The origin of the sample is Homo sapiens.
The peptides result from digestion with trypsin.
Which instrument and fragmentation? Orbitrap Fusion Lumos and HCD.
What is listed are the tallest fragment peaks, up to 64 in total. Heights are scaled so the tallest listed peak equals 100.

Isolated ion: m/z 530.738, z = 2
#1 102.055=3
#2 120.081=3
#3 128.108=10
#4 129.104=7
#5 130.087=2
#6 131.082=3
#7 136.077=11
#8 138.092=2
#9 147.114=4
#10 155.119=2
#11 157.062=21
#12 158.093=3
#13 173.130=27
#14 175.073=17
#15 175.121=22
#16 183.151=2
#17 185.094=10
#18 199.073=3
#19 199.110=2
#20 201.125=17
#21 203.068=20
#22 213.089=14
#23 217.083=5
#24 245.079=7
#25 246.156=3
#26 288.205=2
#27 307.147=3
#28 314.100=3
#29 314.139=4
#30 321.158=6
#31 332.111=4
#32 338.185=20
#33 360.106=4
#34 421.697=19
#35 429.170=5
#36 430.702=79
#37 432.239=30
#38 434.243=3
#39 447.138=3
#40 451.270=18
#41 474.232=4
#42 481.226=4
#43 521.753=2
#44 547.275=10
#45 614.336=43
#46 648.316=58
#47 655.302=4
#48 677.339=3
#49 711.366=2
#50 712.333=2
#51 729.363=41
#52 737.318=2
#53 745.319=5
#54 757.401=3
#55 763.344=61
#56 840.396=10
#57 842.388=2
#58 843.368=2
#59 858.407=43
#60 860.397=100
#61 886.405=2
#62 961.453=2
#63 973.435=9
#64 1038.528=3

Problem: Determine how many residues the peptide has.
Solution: 8 residues long.

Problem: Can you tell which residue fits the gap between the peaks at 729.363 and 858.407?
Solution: Taking the difference yields 129.044, in agreement with glutamate (E), residue mass 129.043.

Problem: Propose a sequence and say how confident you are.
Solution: SDEDYLYR, 0.99

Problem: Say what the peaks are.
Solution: 102.055 [E immonium], 136.077 [Y immonium], 158.093 [y_1-NH3], 175.073 [a_2], 175.121 [y_1], 203.068 [b_2], 314.100 [b_3-H2O], 321.158 [y_2-NH3], 332.111 [b_3], 338.185 [y_2], 360.106 [internal DED], 434.243 [y_3-NH3], 447.138 [b_4], 451.270 [y_3], 614.336 [y_4], 712.333 [y_5-NH3], 729.363 [y_5], 840.396 [y_6-H2O], 858.407 [y_6], 973.435 [y_7]
Another precursor seems to contribute: VTPDTDWAR, 2+, precursor 530.76. Ions: 201.125 [b_2], 246.156 [y_2], 432.239 [y_3], 648.316 [y_5], 763.344 [y_6], 860.397 [y_7], 886.405 [b_8]